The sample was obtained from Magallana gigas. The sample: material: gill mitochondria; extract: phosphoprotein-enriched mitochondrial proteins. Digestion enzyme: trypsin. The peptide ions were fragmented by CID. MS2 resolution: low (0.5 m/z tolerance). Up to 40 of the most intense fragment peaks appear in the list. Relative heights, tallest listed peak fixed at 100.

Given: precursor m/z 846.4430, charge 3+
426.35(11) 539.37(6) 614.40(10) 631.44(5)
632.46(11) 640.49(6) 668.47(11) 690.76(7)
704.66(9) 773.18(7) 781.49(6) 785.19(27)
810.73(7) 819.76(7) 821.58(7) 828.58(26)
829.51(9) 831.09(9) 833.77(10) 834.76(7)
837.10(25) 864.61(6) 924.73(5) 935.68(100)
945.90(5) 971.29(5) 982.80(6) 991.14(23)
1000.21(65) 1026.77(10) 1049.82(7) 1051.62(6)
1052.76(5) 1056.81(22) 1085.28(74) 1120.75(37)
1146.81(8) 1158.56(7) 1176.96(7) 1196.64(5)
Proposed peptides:
* AILAGIEPDIPEC(cam)EAQIAELKEK, 0.90
Mods: carbamidomethylation on C13 | Calculated monoisotopic mass: 2536.3095 Da | Precursor error: -0.9 ppm | Intensity explained: 66% | Bonds covered: 8 of 22 | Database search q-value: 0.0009 | Order not fixed by the main ion series: A1-I2, P8-I10, P11-C13, E14-K23
Fragment annotation: 426.35 (b5); 539.37 (b6); 668.47 (b7); 704.66 (y18^3+); 773.18 (y13^2+); 781.49 (b15-H2O^2+); 785.19 (y21^3+); 935.68 (y16^2+); 991.14 (y17-H2O^2+); 1000.21 (y17^2+); 1056.81 (y18^2+); 1085.28 (y19^2+); 1120.75 (y20^2+); 1158.56 (y10); 1176.96 (y21^2+)